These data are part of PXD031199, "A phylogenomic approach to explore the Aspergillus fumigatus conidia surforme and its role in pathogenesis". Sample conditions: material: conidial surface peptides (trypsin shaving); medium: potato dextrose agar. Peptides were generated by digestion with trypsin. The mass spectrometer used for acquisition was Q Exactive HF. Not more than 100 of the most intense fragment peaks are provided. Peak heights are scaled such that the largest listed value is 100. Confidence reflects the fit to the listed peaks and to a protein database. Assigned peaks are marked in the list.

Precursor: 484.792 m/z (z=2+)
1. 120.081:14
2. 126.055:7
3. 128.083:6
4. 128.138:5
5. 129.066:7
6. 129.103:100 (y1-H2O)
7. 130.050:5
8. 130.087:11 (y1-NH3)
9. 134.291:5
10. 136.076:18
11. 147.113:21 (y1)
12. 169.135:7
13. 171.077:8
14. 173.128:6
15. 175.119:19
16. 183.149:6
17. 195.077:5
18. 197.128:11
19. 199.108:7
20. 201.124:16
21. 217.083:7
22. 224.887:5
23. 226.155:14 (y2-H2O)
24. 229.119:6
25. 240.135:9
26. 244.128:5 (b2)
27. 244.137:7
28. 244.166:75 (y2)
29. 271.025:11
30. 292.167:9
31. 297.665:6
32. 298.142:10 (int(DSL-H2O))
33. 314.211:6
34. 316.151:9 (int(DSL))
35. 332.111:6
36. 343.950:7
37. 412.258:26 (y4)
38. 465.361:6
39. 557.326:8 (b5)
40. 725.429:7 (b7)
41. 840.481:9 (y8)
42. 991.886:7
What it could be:
* KDSLLPAPK: 99%
Modifications: none | Monoisotopic mass: 967.5702 Da | Bond coverage: 5 of 8 | Observed mass: 967.569 Da | Specificity: one end was not made by the enzyme | Order not fixed by the main ion series: S3-L5, P6-A7